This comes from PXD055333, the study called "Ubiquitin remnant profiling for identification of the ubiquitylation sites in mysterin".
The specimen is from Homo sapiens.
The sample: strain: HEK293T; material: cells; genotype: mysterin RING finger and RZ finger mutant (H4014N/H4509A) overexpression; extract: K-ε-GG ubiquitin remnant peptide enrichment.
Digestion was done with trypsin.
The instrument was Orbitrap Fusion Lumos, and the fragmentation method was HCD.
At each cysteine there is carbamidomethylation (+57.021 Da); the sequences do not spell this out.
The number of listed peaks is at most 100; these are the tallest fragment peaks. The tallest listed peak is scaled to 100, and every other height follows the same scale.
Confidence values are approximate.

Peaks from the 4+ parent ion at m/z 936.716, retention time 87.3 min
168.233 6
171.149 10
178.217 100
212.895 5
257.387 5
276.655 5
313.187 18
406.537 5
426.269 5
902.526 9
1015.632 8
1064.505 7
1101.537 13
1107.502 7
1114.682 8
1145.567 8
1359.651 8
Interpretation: VVNIEGVDSNMCCGTHVSNLSDLQVIK[GG]ILGTEK, probability 55%
Neutral mass: 3742.835 Da
Assignments: a2 at 171.149, b3 at 313.187, b4 at 426.269, y7 at 902.526, y8 at 1015.632, y9 at 1114.682